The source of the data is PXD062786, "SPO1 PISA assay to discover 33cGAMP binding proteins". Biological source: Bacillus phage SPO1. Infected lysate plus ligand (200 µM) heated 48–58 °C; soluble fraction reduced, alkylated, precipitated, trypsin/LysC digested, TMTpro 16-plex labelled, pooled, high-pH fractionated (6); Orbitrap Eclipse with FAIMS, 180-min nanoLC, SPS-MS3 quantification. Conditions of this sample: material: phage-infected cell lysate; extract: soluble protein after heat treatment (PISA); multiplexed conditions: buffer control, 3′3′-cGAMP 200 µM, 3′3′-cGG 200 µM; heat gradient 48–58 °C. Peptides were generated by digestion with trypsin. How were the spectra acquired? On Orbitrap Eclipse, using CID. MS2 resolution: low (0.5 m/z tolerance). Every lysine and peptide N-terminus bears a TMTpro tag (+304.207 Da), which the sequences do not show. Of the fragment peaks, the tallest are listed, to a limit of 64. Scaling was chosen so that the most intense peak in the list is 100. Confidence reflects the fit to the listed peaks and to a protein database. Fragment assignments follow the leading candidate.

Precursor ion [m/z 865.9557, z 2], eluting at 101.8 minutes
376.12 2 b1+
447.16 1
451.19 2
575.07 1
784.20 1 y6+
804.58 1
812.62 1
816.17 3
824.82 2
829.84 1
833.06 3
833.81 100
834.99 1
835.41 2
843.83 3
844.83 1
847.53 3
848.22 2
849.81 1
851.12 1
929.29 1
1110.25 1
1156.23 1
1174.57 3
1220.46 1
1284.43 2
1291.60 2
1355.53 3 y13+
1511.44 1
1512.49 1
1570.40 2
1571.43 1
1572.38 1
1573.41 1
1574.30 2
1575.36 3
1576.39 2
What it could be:
1) AAGAATTVYM[Oxidation]EVAR | high, 90%
Modified residues: oxidation on M10 | Formula: C68[13C]7H124N18[15N]2O24S | Monoisotopic mass: 1729.8994 Da | Precursor error: -1.5 ppm | Matched intensity: 4% | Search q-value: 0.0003 | Observed mass: 1729.897 Da | Stretches of unproven order: A2-V8, Y9-R14